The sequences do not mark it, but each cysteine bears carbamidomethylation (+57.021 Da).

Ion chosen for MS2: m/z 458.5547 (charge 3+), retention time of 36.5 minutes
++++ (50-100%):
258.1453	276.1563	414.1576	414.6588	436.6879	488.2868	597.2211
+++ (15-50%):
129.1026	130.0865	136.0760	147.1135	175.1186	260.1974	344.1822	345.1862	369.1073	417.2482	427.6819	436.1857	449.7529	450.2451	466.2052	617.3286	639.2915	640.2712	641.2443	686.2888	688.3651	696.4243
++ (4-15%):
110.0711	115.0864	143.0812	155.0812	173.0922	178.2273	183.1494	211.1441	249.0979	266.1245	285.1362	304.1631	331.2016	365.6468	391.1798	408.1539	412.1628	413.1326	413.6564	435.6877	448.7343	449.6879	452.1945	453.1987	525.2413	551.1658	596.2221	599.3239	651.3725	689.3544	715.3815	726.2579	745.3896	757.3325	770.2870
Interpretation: GHAAEYGAEALER - very high
Mods: none
Molecular formula: C58H88N18O21
Monoisotopic mass: 1372.6371 Da
Cleavages seen: 9 of 12
Protein: Hemoglobin subunit alpha (HBA, P01966)
Position in protein: 20-32
Organism: Bos taurus
Observed mass: 1372.642 Da
Residues whose order the peaks leave open: G1-A3, A4-E5
Assignments:
  175.12 y1
  304.16 y2
  417.25 y3
  488.29 y4
  617.33 y5
  688.37 y6
  745.39 y7
  266.12 b3
  466.21 b5
  686.29 b7
  757.33 b8
  599.32 y5-H2O
  110.07 imm H
  136.08 imm Y

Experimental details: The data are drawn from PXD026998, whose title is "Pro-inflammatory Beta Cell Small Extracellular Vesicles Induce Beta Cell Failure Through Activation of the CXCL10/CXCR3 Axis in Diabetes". Derived from Mus musculus. Sample details: strain: MIN6; material: small extracellular vesicles from beta cells. For digestion, trypsin was used. Instrument: Orbitrap Fusion Lumos (fragmentation by HCD).